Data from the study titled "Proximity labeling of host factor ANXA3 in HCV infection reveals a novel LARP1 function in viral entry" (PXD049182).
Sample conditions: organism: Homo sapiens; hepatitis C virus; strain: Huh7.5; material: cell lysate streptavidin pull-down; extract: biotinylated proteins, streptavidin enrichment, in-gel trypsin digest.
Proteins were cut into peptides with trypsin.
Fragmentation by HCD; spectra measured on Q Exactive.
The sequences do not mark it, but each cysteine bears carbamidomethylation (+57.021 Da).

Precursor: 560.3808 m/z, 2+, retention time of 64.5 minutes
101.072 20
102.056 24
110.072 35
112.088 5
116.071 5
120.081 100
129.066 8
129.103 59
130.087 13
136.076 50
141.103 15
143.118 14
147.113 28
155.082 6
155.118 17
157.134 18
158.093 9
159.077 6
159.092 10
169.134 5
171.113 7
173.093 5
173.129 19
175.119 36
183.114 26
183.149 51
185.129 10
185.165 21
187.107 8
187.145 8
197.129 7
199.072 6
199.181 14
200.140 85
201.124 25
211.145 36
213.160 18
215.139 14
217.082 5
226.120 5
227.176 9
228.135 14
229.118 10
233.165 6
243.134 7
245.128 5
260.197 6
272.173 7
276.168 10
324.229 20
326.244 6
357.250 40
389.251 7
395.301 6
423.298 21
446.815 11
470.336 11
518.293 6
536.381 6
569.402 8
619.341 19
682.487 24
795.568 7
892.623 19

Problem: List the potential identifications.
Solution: NIPIIVLPLK
Reliability: firm
Could also be: -

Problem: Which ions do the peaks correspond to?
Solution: 129.103 -> y1-H2O, 130.087 -> y1-NH3, 147.113 -> y1, 200.140 -> a2, 228.135 -> b2, 260.197 -> y2, 324.229 -> int(IPI), 326.244 -> int(IIV), 357.250 -> y3, 423.298 -> int(PIIV), 446.815 -> y8++, 470.336 -> y4, 536.381 -> int(PIIVL), 569.402 -> y5, 682.487 -> y6, 795.568 -> y7, 892.623 -> y8